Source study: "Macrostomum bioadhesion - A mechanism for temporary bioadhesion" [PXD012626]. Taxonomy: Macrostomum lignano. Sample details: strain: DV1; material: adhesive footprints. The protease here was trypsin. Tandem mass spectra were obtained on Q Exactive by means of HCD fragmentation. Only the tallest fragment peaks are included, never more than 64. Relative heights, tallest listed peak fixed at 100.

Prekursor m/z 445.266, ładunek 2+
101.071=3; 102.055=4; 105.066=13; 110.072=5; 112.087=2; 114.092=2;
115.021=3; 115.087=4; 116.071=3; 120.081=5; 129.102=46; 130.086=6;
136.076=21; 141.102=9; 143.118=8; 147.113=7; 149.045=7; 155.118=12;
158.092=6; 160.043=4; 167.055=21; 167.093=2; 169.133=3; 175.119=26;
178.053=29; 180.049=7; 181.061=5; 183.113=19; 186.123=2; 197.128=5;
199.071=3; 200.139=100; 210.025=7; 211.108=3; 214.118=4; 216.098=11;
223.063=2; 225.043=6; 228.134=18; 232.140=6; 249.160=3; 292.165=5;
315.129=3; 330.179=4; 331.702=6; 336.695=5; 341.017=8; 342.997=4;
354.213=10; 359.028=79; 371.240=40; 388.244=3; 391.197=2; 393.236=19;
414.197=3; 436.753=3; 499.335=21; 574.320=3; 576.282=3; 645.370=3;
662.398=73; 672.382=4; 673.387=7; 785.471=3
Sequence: NIYKPVR
Reliability: 99%
Mods: none | Chemical formula: C41H68N12O10 | Observed mass: 888.517 Da
Peak labels:
| m/z | ion |
|---|---|
| 112.087 | imm(R-NH3) |
| 136.076 | imm(Y) |
| 158.092 | y1-NH3 |
| 169.133 | int. PV-CO |
| 175.119 | y1 |
| 197.128 | int. PV |
| 200.139 | a2 |
| 211.108 | b2-NH3 |
| 228.134 | b2 |
| 292.165 | int. YK |
| 331.702 | y5++ |
| 354.213 | y3-NH3 |
| 371.240 | y3 |
| 388.244 | y6++ |
| 391.197 | b3 |
| 436.753 | precursor-NH3++ |
| 499.335 | y4 |
| 645.370 | y5-NH3 |
| 662.398 | y5 |